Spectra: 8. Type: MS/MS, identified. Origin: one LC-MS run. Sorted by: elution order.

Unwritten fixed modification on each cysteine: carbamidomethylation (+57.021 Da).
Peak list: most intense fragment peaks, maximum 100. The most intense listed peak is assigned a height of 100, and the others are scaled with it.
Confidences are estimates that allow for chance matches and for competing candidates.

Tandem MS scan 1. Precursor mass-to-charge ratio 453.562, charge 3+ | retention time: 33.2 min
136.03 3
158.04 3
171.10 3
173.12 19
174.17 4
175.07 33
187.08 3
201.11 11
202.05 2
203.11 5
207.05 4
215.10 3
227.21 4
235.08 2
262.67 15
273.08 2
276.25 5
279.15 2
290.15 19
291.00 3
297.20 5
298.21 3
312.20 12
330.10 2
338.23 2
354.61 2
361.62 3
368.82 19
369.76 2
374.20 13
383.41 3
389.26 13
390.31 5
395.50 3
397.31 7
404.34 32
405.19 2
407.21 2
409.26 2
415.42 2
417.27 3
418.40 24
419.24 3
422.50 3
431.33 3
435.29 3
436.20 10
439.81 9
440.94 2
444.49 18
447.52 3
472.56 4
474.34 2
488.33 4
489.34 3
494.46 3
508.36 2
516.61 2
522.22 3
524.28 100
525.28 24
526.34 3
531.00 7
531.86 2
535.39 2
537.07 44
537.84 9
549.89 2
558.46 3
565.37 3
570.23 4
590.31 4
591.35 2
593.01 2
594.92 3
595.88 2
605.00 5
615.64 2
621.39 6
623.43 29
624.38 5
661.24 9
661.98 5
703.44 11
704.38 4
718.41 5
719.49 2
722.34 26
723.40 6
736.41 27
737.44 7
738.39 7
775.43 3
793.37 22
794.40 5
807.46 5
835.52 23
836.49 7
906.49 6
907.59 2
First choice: IGVHDVDVAYDR (very strong)
Calculated mass: 1357.6626 Da | Share of listed intensity explained: 48% | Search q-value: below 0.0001 | From protein: alcohol dehydrogenase (NADP(+)) (L860_04660, A0A9X5LUL4) | Position in protein: 319-330 | Organism: Cutibacterium granulosum
Matched peaks: Imm-Y = 136.03; b2 = 171.10; y1 = 175.07; y4++ = 262.67; y2 = 290.15; y5++ = 312.20; b7++ = 368.82; b4-H2O = 389.26; b4-H2O iso1 = 390.31; b8++ = 418.40; y3-NH3 = 436.20; b5 = 522.22; y4 = 524.28; y4 iso1 = 525.28; y10++ = 594.92; b6 = 621.39; y5 or y11++ = 623.43; b7-H2O = 718.41; b7-H2O iso1 = 719.49; b7 = 736.41; b7 iso1 = 737.44; b8 = 835.52; b8 iso1 = 836.49; b9 = 906.49; b9 iso1 = 907.59

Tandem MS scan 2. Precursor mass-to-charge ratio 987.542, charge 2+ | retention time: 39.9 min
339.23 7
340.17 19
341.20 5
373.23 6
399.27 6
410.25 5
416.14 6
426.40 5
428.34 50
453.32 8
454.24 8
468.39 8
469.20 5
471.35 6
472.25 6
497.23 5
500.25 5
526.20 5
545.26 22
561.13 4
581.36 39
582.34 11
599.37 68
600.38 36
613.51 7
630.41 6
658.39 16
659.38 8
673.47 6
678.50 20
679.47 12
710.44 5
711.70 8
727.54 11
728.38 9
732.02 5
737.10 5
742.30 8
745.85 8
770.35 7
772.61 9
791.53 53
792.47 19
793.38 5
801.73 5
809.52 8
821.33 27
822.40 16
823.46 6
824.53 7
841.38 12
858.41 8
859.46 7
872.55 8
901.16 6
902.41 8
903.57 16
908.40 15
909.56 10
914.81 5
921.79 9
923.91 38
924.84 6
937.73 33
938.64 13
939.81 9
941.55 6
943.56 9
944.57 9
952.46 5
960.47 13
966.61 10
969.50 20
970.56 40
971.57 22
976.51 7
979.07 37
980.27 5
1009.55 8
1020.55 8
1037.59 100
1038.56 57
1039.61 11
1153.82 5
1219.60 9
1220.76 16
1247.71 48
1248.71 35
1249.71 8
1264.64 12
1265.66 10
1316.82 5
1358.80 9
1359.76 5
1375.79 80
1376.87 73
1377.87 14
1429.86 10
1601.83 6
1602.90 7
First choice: RMQEIYSEPIKPELIK (very strong)
Calculated mass: 1973.0656 Da | Share of listed intensity explained: 49% | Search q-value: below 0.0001
Matched peaks: y3 = 373.23; b3-NH3 = 399.27; b3 = 416.14; b4 = 545.26; y5 = 599.37; y5 iso1 = 600.38; a5 = 630.41; b5 = 658.39; b5 iso1 = 659.38; y6-NH3 = 710.44; y6 = 727.54; b6 = 821.33; b6 iso1 = 822.40; b7 = 908.40; b7 iso1 = 909.56; y8 = 937.73; y8 iso1 = 938.64; a8 = 1009.55; b8-NH3 = 1020.55; b8 = 1037.59; b8 iso1 = 1038.56; y10 = 1153.82; b10 = 1247.71; b10 iso1 = 1248.71; y11 = 1316.82; b11-NH3 = 1358.80; b11-NH3 iso1 = 1359.76; b11 = 1375.79; b11 iso1 = 1376.87; y12 = 1429.86; b13 = 1601.83; b13 iso1 = 1602.90

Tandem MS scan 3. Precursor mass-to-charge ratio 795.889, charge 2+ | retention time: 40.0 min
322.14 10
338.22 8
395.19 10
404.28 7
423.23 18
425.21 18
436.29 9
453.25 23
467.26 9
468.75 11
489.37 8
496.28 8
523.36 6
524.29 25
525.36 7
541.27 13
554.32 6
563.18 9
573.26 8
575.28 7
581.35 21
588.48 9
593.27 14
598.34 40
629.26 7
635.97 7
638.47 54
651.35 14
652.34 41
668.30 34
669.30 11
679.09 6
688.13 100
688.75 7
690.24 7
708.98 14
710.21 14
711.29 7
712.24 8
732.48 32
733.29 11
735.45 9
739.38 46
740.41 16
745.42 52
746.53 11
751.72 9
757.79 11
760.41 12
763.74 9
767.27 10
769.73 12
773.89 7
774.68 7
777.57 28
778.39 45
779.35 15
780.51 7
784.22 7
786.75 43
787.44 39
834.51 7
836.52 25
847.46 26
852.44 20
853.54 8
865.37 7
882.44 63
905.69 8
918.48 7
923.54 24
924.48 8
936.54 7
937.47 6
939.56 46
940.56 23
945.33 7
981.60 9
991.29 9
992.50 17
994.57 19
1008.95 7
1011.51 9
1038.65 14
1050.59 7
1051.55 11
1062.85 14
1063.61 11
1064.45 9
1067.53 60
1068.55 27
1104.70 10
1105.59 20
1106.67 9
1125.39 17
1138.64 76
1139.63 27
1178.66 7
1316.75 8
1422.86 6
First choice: TDVHAQSLASWYGR (very strong)
Calculated mass: 1589.7587 Da | Share of listed intensity explained: 49% | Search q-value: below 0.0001
Matched peaks: y3 = 395.19; a4 = 425.21; b4 = 453.25; a5 = 496.28; b5 = 524.29; b5 iso1 = 525.36; y4 = 581.35; y11++ = 638.47; y5-NH3 = 651.35; b6 = 652.34; y5 = 668.30; y5 iso1 = 669.30; y12++ = 688.13; b13++ = 708.98; y6 or b7 = 739.38; y13++ = 745.42; prec-H2O++ = 786.75; y7 or b8 = 852.44; b9 = 923.54; b9 iso1 = 924.48; y8 = 939.56; y8 iso1 = 940.56; b10-H2O = 992.50; y9-NH3 = 1050.59; y9 = 1067.53; y9 iso1 = 1068.55; y10 = 1138.64; y10 iso1 = 1139.63; b11-H2O = 1178.66

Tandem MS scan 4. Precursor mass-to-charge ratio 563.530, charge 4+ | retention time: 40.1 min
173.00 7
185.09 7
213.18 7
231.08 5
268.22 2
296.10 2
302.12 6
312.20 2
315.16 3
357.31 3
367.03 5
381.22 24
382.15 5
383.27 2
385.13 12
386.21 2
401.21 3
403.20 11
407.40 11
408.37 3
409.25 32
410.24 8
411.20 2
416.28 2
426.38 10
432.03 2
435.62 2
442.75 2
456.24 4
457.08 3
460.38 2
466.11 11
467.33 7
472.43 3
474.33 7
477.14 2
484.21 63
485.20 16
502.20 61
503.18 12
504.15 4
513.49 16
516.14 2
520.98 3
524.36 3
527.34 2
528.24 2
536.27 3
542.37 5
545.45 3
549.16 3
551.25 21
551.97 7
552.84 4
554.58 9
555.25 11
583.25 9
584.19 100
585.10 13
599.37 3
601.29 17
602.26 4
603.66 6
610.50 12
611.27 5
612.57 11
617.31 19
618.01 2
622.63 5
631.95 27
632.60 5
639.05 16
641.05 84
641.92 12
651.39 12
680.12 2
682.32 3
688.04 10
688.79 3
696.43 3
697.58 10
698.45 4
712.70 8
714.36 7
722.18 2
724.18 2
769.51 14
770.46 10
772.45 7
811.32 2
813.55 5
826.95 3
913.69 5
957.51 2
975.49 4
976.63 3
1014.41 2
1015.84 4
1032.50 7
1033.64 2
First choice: GDETVVINFGPTHPSTHGVMR (very strong)
Calculated mass: 2250.0852 Da | Share of listed intensity explained: 48% | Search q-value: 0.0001 | From protein: NADH-quinone oxidoreductase subunit D (nuoD, U1FBF2) | Position in protein: 28-48 | Organism: Cutibacterium granulosum
Matched peaks: b2 = 173.00; b3 = 302.12; b4-H2O = 385.13; b4-H2O iso1 = 386.21; b4 = 403.20; y11+++ = 407.40; y12+++ = 426.38; b5-H2O = 484.21; b5-H2O iso1 = 485.20; b5 = 502.20; b5 iso1 = 503.18; y14+++ = 513.49; y15+++ = 551.25; b6-H2O = 583.25; y16+++ = 584.19; y5 = 599.37; b6 = 601.29; b6 iso1 = 602.26; y11++ = 610.50; y17+++ = 617.31; y12++ = 639.05; b7 = 714.36; y14++ = 769.51; b9-H2O = 957.51; b10 = 1032.50; b10 iso1 = 1033.64

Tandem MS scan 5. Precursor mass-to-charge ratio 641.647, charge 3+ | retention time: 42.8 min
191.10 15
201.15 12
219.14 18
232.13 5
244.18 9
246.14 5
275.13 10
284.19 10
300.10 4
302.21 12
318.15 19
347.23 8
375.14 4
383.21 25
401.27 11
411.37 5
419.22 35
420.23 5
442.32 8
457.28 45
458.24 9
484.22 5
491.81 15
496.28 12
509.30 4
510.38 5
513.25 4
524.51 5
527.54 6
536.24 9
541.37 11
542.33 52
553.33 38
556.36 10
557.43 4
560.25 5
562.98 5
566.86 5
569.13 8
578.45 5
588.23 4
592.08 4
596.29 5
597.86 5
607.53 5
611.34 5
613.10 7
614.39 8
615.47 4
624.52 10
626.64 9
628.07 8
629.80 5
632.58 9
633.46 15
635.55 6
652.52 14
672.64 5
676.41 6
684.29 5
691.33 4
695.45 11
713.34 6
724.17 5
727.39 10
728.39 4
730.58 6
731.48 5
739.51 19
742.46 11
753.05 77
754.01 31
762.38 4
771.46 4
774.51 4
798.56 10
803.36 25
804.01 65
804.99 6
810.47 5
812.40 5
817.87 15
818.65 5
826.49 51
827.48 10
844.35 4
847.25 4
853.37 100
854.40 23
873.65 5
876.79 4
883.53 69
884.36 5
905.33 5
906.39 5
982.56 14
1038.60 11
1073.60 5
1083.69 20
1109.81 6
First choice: SMVTPDMIGHTIGVHDGR (very strong)
Calculated mass: 1921.9139 Da | Share of listed intensity explained: 31% | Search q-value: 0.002 | From protein: Small ribosomal subunit protein uS19 (rpsS, U1GDL4) | Position in protein: 38-55 | Organism: Cutibacterium granulosum
Matched peaks: a2 = 191.10; b2-H2O = 201.15; b2 = 219.14; y2 = 232.13; b3-H2O = 300.10; b3 = 318.15; y3 = 347.23; b4-H2O = 401.27; b4 = 419.22; b4 iso1 = 420.23; y4 = 484.22; y9++ = 496.28; y15+++ = 536.24; y16+++ = 569.13; b12-H2O++ = 633.46; y13-H2O++ = 695.45; y14++ = 753.05; b7 = 762.38; y15++ = 803.36; y16++ = 853.37

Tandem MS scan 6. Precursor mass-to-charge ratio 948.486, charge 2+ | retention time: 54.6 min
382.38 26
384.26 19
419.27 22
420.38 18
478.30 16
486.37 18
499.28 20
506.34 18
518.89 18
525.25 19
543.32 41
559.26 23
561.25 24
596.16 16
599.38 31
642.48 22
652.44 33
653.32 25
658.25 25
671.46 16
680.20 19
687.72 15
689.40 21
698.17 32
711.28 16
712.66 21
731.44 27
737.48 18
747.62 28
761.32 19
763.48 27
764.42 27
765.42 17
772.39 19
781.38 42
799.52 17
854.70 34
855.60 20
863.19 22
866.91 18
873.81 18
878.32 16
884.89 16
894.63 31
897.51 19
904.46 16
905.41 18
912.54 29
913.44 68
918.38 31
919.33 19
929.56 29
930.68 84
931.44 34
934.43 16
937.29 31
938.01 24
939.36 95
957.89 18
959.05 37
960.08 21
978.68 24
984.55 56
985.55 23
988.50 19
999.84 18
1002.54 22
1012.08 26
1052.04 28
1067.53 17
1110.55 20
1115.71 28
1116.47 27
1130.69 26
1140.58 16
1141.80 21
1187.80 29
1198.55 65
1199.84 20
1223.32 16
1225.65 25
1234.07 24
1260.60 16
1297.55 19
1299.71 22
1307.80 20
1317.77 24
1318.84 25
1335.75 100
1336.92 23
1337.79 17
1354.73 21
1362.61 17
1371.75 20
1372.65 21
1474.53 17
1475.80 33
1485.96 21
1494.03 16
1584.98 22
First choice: SVADTSPEPVAALVAEDPK (strong)
Calculated mass: 1894.9524 Da | Share of listed intensity explained: 15% | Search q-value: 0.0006 | From protein: Regulatory protein (L860_01785, A0A9X5LV28) | Position in protein: 297-315 | Organism: Cutibacterium granulosum
Matched peaks: b6-H2O = 543.32; y5 = 559.26; b6 = 561.25; y6 or b7 = 658.25; y9 = 913.44; prec-H2O++ = 939.36; y13 = 1335.75; y13 iso1 = 1336.92

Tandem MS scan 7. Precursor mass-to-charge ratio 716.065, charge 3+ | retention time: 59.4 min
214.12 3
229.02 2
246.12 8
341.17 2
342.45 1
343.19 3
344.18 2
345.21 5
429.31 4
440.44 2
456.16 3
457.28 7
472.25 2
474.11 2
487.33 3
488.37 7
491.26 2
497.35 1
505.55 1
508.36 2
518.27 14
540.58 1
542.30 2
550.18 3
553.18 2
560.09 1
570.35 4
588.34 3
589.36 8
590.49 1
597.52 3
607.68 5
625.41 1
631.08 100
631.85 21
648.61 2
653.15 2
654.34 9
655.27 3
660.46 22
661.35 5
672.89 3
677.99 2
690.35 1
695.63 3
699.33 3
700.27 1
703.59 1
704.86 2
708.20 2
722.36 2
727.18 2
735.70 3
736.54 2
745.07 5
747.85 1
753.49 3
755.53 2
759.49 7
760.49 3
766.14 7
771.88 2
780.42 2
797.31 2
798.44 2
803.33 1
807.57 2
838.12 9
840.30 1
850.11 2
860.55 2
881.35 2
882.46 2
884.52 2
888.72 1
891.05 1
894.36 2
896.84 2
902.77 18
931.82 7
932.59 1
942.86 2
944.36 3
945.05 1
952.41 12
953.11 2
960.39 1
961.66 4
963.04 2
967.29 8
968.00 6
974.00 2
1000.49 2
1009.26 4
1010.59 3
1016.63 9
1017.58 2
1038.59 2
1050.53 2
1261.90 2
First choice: NVAAIRPEWVEQVGSHLLK (strong)
Calculated mass: 2145.1695 Da | Share of listed intensity explained: 8% | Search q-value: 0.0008
Matched peaks: b2 = 214.12; y6 = 654.34; y6 iso1 = 655.27; y7 = 753.49; y17++ = 967.29; y9 = 1010.59; y18++ = 1016.63

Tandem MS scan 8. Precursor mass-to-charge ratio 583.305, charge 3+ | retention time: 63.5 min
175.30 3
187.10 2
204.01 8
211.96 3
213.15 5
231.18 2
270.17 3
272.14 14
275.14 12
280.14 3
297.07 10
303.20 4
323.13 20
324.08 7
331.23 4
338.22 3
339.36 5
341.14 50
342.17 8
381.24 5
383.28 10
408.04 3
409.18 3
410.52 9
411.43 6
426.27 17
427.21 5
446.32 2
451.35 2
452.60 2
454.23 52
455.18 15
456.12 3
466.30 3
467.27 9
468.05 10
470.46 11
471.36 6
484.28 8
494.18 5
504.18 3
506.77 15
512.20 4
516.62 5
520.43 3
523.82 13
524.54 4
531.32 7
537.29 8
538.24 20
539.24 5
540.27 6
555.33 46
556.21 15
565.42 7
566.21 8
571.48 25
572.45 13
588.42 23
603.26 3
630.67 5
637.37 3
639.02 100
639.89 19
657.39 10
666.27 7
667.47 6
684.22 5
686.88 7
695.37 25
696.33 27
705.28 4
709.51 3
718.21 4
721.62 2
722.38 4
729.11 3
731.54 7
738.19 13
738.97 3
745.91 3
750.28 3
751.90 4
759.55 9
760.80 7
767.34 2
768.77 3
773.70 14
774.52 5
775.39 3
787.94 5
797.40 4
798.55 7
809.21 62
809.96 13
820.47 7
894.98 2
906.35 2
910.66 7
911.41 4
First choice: ETQLTELIYTFHPR (very strong)
Calculated mass: 1746.8941 Da | Share of listed intensity explained: 41% | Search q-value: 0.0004 | From protein: Arginine deiminase (arcA, U1EWG7) | Position in protein: 186-199 | Organism: Cutibacterium granulosum
Matched peaks: b2 = 231.18; y2 = 272.14; b3-H2O = 341.14; b4-H2O = 454.23; b4-H2O iso1 = 455.18; y7++ = 467.27; y12+++ = 506.77; y8++ = 523.82; y4-H2O = 538.24; b5-H2O = 555.33; y9++ = 588.42; y10++ = 639.02; y5 = 657.39; y11++ = 695.37; y12++ = 759.55; y6 = 820.47

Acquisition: The sample analysed here came from Cutibacterium granulosum DSM 20700. Digested with trypsin. Run on Orbitrap Fusion Lumos, fragmented with CID. MS2 resolution: low (0.5 m/z tolerance).